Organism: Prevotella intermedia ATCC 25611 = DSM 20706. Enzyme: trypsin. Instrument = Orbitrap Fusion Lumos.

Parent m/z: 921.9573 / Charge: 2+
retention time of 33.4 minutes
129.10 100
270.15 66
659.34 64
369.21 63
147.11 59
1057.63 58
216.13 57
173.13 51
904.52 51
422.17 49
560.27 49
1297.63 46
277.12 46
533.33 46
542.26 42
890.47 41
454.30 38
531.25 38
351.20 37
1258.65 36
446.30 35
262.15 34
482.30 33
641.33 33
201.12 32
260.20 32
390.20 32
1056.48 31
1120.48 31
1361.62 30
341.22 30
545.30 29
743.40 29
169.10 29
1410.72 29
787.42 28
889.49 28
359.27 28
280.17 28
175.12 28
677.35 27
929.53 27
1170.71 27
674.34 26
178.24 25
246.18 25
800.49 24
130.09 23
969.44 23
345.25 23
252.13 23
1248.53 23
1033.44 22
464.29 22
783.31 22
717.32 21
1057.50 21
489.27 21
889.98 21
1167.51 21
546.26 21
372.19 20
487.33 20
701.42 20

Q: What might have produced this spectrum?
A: APTVILQSHIDM(ox)VC(cam)DK, probability 99%

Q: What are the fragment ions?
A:
y1: 147.11
y3: 422.17
y6: 783.31
y8: 1033.44
y9: 1120.48
y10: 1248.53
y11: 1361.62
b2: 169.10
b3: 270.15
b4: 369.21
b5: 482.30
y1-18: 129.10
y1-17: 130.09
y8-64: 969.44
y9-64: 1056.48
y11-64: 1297.63
b3-18: 252.13
b4-18: 351.20
b5-18: 464.29
b9-18: 929.53
a4: 341.22
a5: 454.30

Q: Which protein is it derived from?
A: Cytosol non-specific dipeptidase (PIOMA14_II_0076, A0A0T7ANJ3), residues 128 to 143; it is shared, with other genes numbering 11.

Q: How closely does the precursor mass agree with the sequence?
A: Against the calculated m/z of 921.9581, the error is -0.8 ppm.